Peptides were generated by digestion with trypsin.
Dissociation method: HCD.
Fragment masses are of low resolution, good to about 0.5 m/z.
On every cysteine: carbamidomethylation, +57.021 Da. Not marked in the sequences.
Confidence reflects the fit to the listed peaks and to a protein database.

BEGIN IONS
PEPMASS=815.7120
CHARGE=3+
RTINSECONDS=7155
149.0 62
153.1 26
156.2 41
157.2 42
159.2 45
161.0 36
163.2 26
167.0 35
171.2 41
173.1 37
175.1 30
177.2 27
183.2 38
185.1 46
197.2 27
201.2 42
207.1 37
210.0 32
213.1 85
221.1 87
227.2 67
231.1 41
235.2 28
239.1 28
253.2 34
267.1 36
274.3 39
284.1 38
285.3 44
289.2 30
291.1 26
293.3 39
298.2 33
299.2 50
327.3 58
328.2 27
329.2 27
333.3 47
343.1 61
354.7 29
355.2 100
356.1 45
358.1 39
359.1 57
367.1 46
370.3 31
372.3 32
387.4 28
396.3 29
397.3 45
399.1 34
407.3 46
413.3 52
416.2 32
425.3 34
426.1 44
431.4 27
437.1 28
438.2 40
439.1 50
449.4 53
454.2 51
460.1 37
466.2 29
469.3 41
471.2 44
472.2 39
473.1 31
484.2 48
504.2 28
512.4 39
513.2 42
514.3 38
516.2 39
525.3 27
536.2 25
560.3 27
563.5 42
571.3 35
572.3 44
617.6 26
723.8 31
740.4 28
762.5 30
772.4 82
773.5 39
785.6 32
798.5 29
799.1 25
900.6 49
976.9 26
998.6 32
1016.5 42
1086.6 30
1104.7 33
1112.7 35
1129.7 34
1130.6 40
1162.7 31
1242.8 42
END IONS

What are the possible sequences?
1) DPEGLFLQDNIVAEFSVDENGH (firm, 99%)

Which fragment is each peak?
- 156.2: y1
- 327.3: y3
- 571.3: y5
- 399.1: b4
- 512.4: b5
- 772.4: b7
- 762.5: b14-H2O(2+)
- 185.1: a2
- 213.1: y2 or b2